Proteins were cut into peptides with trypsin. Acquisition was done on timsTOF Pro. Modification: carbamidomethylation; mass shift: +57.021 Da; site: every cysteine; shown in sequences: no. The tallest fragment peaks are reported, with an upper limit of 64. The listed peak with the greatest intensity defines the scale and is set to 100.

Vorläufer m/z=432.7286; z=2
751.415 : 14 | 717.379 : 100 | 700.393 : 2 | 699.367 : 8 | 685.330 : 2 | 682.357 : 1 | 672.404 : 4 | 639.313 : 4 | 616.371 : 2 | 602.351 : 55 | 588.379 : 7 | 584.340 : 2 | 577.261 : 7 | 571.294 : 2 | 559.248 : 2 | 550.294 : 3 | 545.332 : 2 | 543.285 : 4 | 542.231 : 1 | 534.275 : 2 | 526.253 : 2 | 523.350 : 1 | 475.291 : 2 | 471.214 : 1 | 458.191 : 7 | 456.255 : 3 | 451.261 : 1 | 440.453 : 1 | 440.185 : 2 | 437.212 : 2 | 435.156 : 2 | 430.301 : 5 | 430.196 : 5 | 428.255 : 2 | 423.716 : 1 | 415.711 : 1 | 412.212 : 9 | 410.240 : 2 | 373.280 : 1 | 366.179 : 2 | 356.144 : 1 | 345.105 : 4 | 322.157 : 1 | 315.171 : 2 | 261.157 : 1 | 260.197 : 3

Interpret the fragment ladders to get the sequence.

Precursor m/z = 432.7286, charge = 2+, neutral mass = 863.443 Da.

y ladder from the C-terminus, baseline water + proton = 19.018:
y2 260.197: +241.179 = a mass that would fit K + L/I
y3 373.280: +113.083 = L/I
y4 430.301: +57.021 = G
y5 545.332: +115.031 = D
y6 602.351: +57.019 = G
y7 717.379: +115.028 = D
Taking the last y ion from MH+ leaves 147.07 = F

Reading, N- to C-terminus: FDGDGL{241.179} (unresolved stretches are given as masses). Each L may be isoleucine.

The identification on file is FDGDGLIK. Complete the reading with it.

IK accounts for the 241.179 gap (calc. 241.179).
Whole peptide: calculated 863.439 Da, measured 863.443.

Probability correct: 0.99
Interpreted peaks:
mz,ion
717.379,y7
602.351,y6
699.367,y7-H2O
430.301,y4
345.105,internal-DGDG
260.197,y2
545.332,y5
435.156,b4
584.340,y6-H2O
423.716,p-H2O(2+)
373.280,y3